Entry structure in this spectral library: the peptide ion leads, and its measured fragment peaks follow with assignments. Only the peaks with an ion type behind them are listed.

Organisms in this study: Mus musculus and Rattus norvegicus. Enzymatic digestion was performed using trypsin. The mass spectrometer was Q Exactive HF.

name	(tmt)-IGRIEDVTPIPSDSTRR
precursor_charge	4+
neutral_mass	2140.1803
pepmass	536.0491
mz 112.086 abund 10 immonium R-NH3
mz 158.092 abund 9 y1-NH3
mz 175.118 abund 43 y1
mz 230.169 abund 100 cleaved tag
mz 260.152 abund 49 y4^2
mz 278.690 abund 9 b3^2
mz 309.152 abund 5 y5-NH3^2
mz 317.664 abund 10 y5^2
mz 343.252 abund 15 b1
mz 409.705 abund 20 y7^2
mz 457.266 abund 76 b6^2
mz 502.271 abund 5 y4-NH3
mz 506.800 abund 14 b7^2
mz 531.797 abund 15 precursor-NH3^4
mz 548.319 abund 20 b8-H2O^2
mz 557.324 abund 29 b8^2
mz 662.394 abund 19 b10^2
mz 662.894 abund 19 b10^2 13C
mz 811.951 abund 5 b13^2
mz 818.409 abund 11 y7
Estimated confidence: 0.99

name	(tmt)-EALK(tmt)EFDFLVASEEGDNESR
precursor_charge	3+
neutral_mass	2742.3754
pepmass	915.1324
mz 112.086 abund 3 immonium R-NH3
mz 120.080 abund 10 immonium F
mz 158.091 abund 11 y1-NH3
mz 175.118 abund 14 y1
mz 230.169 abund 54 cleaved tag
mz 244.091 abund 5 internal NE
mz 245.123 abund 5 y2-NH3
mz 262.149 abund 29 y2
mz 331.216 abund 12 a1
mz 359.210 abund 22 b1
mz 391.191 abund 3 y3
mz 402.252 abund 7 a2
mz 430.247 abund 22 b2
mz 450.796 abund 7 b4^2
mz 488.207 abund 6 y4-NH3
mz 505.233 abund 30 y4
mz 515.315 abund 13 b5^2
mz 543.330 abund 12 b3
mz 588.852 abund 10 b6^2
mz 646.365 abund 100 b7^2
mz 677.282 abund 15 y6
mz 719.899 abund 35 b8^2
mz 776.441 abund 51 b9^2
mz 806.321 abund 9 y7
mz 825.974 abund 42 b10^2
mz 861.491 abund 17 b11^2
mz 905.007 abund 5 b12^2
mz 909.125 abund 7 precursor-H2O^3
mz 909.457 abund 15 precursor-NH3^3
mz 935.363 abund 7 y8
mz 969.527 abund 2 b13^2
mz 1022.396 abund 18 y9
mz 1034.049 abund 8 b14^2
mz 1093.432 abund 31 y10
mz 1120.077 abund 10 b16^2
mz 1192.502 abund 18 y11
mz 1193.087 abund 5 y19^2
mz 1241.624 abund 2 b18^2
mz 1305.583 abund 7 y12
mz 1452.656 abund 21 y13
mz 1567.682 abund 2 y14
Estimated confidence: 0.99

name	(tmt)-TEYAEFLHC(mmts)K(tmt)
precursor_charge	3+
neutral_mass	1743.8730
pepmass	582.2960
mz 110.071 abund 97 immonium H
mz 120.080 abund 93 immonium F
mz 136.075 abund 18 immonium Y
mz 201.086 abund 3 internal AE
mz 230.169 abund 100 cleaved tag
mz 251.148 abund 5 internal LH
mz 303.220 abund 4 a1
mz 331.215 abund 23 b1
mz 331.667 abund 37 y3^2
mz 376.273 abund 62 y1
mz 432.263 abund 18 a2
mz 442.247 abund 3 b2-H2O
mz 460.258 abund 59 b2
mz 525.270 abund 79 y2
mz 595.325 abund 13 a3
mz 623.319 abund 33 b3
mz 662.328 abund 42 y3
mz 666.363 abund 5 a4
mz 694.356 abund 32 b4
mz 775.412 abund 9 y4
mz 795.401 abund 11 a5
mz 823.399 abund 60 b5
mz 970.468 abund 38 b6
mz 1083.552 abund 21 b7
Estimated confidence: 0.99

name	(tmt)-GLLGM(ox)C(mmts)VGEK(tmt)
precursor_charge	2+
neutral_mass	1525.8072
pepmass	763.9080
mz 230.169 abund 30 cleaved tag
mz 259.195 abund 2 a1
mz 287.190 abund 18 b1
mz 372.278 abund 11 a2
mz 376.273 abund 5 y1
mz 400.273 abund 11 b2
mz 485.358 abund 1 a3
mz 513.357 abund 8 b3
mz 562.338 abund 4 y3
mz 570.377 abund 6 b4
mz 661.406 abund 1 y4
mz 731.908 abund 100 precursor-CH4SO^2
mz 950.461 abund 4 y7-CH4SO
Estimated confidence: 0.99

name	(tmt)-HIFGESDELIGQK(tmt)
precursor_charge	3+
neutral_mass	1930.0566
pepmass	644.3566
mz 110.071 abund 2 immonium H
mz 120.080 abund 10 immonium F
mz 185.055 abund 4 internal SD-H2O
mz 199.070 abund 5 internal ES-H2O
mz 203.065 abund 2 internal SD
mz 215.138 abund 2 internal EL-CO
mz 217.080 abund 7 internal ES
mz 230.169 abund 73 cleaved tag
mz 243.132 abund 2 internal EL
mz 245.075 abund 8 internal DE
mz 332.107 abund 4 internal ESD
mz 339.232 abund 13 a1
mz 358.158 abund 4 internal DEL
mz 367.227 abund 49 b1
mz 376.273 abund 42 y1
mz 452.317 abund 6 a2
mz 480.310 abund 26 b2
mz 487.302 abund 6 y2-NH3
mz 499.248 abund 2 b7-H2O^2
mz 504.331 abund 15 y2
mz 508.252 abund 22 b7^2
mz 544.326 abund 8 y3-NH3
mz 561.352 abund 100 y3
mz 563.768 abund 3 b8-H2O^2
mz 572.774 abund 35 b8^2
mz 599.384 abund 2 a3
mz 620.310 abund 2 b9-H2O^2
mz 627.377 abund 17 b3
mz 629.317 abund 7 b9^2
mz 674.435 abund 27 y4
mz 684.398 abund 11 b4
mz 787.517 abund 5 y5
mz 813.442 abund 5 b5
mz 900.473 abund 5 b6
mz 1015.501 abund 12 b7
mz 1144.541 abund 21 b8
mz 1229.636 abund 4 a9
mz 1257.622 abund 10 b9
Estimated confidence: 0.99

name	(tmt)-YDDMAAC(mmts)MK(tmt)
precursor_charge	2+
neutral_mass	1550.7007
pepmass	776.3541
mz 136.075 abund 12 immonium Y
mz 230.169 abund 100 cleaved tag
mz 365.236 abund 15 a1
mz 376.274 abund 12 y1
mz 393.230 abund 6 b1
mz 507.317 abund 5 y2
mz 508.258 abund 38 b2
mz 623.284 abund 68 b3
mz 656.309 abund 12 y3
mz 727.349 abund 13 y4
mz 754.325 abund 15 b4
mz 767.347 abund 5 precursor-H2O^2
mz 798.379 abund 6 y5
mz 825.358 abund 12 b5
mz 896.397 abund 14 b6
mz 929.423 abund 29 y6
mz 1044.449 abund 19 y7
mz 1159.467 abund 10 y8
Estimated confidence: 0.99